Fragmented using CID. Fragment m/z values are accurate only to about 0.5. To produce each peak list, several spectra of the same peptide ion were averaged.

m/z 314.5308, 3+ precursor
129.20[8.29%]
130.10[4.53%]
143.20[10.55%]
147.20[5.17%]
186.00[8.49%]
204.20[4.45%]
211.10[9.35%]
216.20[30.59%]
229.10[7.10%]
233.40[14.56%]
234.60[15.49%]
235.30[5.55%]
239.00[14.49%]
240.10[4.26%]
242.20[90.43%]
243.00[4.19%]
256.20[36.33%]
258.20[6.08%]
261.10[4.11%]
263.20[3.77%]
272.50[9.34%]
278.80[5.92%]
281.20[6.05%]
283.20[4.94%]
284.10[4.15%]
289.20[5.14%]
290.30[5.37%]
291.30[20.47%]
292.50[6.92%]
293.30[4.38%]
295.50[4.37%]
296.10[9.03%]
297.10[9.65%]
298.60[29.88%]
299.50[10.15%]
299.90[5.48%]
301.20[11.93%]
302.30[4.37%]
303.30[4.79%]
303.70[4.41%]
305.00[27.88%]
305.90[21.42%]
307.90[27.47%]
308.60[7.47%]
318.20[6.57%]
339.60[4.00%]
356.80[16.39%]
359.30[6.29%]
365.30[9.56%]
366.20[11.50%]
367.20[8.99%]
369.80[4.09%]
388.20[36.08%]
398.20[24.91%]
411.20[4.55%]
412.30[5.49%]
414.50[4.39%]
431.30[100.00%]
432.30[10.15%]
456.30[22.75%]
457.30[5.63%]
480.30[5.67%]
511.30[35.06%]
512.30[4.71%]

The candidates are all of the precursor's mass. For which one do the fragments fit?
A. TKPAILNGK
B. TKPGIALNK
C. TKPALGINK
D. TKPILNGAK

Best fit: A
The matched b and y ions number 12 for A, 5 for B, 10 for C and 4 for D.

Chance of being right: 0.99
What each peak is: y1 (147.20), y2 (204.20), y3 (318.20), y4 (431.30), y4 2+ (216.20), y7 2+ (356.80), b5 (511.30), b5 2+ (256.20), b4 or b8 2+ (398.20), y4 isotope (432.30), b5 isotope (512.30)